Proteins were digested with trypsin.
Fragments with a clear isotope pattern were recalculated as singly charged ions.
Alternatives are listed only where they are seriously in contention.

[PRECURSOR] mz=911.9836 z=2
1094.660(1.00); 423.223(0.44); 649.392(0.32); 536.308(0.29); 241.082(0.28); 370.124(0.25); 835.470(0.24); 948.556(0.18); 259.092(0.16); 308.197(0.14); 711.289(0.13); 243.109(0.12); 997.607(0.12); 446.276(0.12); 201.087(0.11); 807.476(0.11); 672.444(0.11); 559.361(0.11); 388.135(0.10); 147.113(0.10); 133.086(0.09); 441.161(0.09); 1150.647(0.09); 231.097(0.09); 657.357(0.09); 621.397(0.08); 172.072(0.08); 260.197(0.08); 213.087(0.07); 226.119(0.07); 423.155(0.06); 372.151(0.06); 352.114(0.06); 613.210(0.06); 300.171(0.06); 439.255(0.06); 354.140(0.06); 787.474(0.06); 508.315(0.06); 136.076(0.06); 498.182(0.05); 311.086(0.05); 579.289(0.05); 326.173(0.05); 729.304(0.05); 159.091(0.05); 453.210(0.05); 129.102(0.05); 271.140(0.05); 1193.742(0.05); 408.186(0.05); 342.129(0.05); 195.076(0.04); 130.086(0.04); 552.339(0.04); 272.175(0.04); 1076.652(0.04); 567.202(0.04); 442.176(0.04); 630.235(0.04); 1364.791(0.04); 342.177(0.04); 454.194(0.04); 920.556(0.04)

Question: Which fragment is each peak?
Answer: y1-H2O 129.102, y1-NH3 130.086, y1 147.113, immonium W 159.091, internal GN 172.072, internal EA 201.087, a2 231.097, b2-H2O 241.082, internal AGN 243.109, b2 259.092, y2 260.197, internal GNV 271.140, internal LW-CO 272.175, internal LW 300.171, internal PPI 308.197, internal PID 326.173, internal AGNV 342.177, b3-H2O 370.124, internal EAGN 372.151, b3 388.135, internal PPID 423.223, internal PIDI 439.255, b4-H2O 441.161, y3 446.276, b5-H2O 498.182, internal PPIDI 536.308, internal PIDIL 552.339, y4 559.361, b6-NH3 613.210, b6 630.235, internal PPIDIL 649.392, y5 672.444, b7-H2O 711.289, b7 729.304, y6 787.474, y8 997.607, y9-H2O 1076.652, y9 1094.660, y12 1364.791

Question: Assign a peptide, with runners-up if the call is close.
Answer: EEEAGNVPPIDILWIK, almost certain

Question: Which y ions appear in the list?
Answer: y1, y2, y3, y4, y5, y6, y8, y9 and y12.

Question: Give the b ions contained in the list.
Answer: b2, b3, b6 and b7.

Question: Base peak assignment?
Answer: The ion observed at m/z 1094.660 is y9. It represents the last 9 residues (PPIDILWIK), charge 1+.